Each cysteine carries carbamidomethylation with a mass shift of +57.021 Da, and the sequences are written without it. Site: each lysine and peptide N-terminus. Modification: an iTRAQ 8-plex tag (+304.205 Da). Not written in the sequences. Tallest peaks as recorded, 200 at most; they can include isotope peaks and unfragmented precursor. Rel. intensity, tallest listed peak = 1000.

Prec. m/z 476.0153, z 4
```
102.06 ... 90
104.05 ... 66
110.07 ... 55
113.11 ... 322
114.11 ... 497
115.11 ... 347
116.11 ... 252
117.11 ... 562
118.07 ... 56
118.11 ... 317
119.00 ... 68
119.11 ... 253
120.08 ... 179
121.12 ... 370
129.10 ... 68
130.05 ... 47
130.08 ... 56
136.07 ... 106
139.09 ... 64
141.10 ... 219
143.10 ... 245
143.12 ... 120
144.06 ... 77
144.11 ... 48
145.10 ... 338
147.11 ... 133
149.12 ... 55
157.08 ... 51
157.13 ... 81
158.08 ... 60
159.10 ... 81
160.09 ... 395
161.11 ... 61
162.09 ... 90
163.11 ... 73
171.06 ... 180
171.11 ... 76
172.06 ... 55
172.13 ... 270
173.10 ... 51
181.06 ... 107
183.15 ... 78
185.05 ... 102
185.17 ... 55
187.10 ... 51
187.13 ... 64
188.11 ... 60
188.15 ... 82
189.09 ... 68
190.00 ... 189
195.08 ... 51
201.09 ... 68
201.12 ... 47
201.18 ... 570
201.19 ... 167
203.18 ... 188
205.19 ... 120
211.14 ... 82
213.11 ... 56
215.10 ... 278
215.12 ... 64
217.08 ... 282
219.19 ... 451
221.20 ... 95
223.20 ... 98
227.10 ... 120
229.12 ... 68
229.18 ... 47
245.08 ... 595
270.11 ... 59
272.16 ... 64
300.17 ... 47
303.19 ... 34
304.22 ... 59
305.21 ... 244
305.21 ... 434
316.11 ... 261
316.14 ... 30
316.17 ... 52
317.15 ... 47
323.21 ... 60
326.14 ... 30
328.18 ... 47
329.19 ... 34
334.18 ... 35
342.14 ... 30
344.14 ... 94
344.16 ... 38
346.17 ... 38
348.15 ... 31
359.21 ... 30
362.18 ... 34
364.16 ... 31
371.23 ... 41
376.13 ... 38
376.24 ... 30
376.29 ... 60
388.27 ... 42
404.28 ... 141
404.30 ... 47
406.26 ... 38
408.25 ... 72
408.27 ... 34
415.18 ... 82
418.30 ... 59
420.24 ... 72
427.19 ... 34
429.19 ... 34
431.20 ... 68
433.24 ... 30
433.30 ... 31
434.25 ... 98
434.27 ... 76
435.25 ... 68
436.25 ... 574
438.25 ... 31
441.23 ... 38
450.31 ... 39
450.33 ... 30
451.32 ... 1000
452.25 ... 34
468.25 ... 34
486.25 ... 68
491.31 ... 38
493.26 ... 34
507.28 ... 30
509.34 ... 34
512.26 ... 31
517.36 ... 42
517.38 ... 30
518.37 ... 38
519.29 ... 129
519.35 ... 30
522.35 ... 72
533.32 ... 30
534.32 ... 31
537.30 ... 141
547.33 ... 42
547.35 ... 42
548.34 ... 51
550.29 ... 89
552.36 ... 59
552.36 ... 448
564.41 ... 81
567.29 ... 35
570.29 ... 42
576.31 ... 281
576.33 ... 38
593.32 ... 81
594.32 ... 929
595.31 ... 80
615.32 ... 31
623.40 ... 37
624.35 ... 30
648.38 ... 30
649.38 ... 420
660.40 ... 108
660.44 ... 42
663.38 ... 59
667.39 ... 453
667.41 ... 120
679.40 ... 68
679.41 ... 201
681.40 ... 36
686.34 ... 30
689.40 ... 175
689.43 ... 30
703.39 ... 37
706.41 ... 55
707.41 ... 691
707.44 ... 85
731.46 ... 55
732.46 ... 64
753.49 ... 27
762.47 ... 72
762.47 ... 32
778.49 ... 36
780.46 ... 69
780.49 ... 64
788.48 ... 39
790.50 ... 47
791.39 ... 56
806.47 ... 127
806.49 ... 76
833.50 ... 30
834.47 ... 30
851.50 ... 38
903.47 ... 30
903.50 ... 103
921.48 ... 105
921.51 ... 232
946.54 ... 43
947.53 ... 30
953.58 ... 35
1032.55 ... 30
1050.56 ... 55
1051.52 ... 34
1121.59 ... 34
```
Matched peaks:
451.32 → y1
552.36 → y2
667.39 → y3
780.49 → y4
851.50 → y5
436.25 → b1
537.30 → b2
594.32 → b3
707.41 → b4
806.47 → b5
921.51 → b6
1050.56 → b7
1121.59 → b8
649.38 → y3-H2O
762.47 → y4-H2O
833.50 → y5-H2O
834.47 → y5-NH3
519.29 → b2-H2O
576.31 → b3-H2O
689.40 → b4-H2O
903.50 → b6-H2O
1032.55 → b7-H2O
408.25 → a1
679.41 → a4
272.16 → internal TGL
316.11 → internal DEA
328.18 → internal LVD
344.14 → internal VDE
371.23 → internal TGLV
415.18 → internal VDEA
429.19 → internal DEAI
102.06 → imm. E
104.05 → imm. M
305.21 → tag ion
113.11 → reporter ion
114.11 → reporter ion
115.11 → reporter ion
116.11 → reporter ion
117.11 → reporter ion
118.11 → reporter ion
119.11 → reporter ion
121.12 → reporter ion
Likeliest peptide: MTGLVDEAIDTK
Conf.: 99%
Elemental formula: C68[13C]14H141N19[15N]2O27S; Precursor error: -6.1 ppm; Matched intensity: 45%; Cleavages seen: 11 of 11; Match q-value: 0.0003; From protein: Vinculin (Vcl, Q64727); Neutral mass: 1900.032 Da; Order not shown by the fragments: none

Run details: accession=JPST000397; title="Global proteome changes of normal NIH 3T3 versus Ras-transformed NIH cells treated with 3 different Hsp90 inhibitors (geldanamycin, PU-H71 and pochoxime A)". Sampled organism(s): Mus musculus. Sample conditions: material: cultured fibroblast cells; time: 24 h treatment; medium: DMEM with 10% fetal bovine serum; mixed in run: normal NIH-3T3 and Ras-transformed NIH-3T3 cells treated with vehicle (DMSO), geldanamycin, PU-H71 or pochoxime A. The proteins were cleaved with trypsin. Instrument used: TripleTOF 5600.